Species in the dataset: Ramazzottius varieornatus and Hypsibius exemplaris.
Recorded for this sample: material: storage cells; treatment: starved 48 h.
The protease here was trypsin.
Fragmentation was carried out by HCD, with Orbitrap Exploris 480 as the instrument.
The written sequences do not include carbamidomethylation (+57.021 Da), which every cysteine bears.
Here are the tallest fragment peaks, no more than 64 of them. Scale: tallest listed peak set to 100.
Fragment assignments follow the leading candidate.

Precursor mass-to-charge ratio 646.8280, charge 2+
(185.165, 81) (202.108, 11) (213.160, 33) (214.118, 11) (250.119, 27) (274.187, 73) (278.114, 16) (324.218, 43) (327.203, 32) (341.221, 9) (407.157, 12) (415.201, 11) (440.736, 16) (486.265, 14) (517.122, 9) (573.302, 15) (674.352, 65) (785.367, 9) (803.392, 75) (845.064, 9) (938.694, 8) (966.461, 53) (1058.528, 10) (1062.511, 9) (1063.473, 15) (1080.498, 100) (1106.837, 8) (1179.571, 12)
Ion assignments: 274.187 (y2+ +VR) | 486.265 (y4+ +PD) | 573.302 (y5+ +S) | 674.352 (y6+ +T) | 803.392 (y7+ +E) | 966.461 (y8+ +Y) | 1080.498 (y9+ +N) | 1179.571 (y10+ +V) | 213.160 (b2+ +IV) | 327.203 (b3+ +N) | 785.367 (y7-H2O+) | 1063.473 (y9-NH3+) | 185.165 (a2+) | 214.118 (VN internal) | 250.119 (NY-CO internal) | 278.114 (NY internal) | 407.157 (NYE internal)
ID: IVNYETSPDVR 99%
Formula: C56H89N15O20; Precursor mass error: +0.5 ppm; Explained intensity: 82%; Bond coverage: 8 of 10; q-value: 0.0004; Protein: Ig-like domain-containing protein (BV898_03587, A0A1W0X4M5); Species: Hypsibius exemplaris; Neutral mass: 1291.641 Da; Order not fixed by the main ion series: P8-D9, V10-R11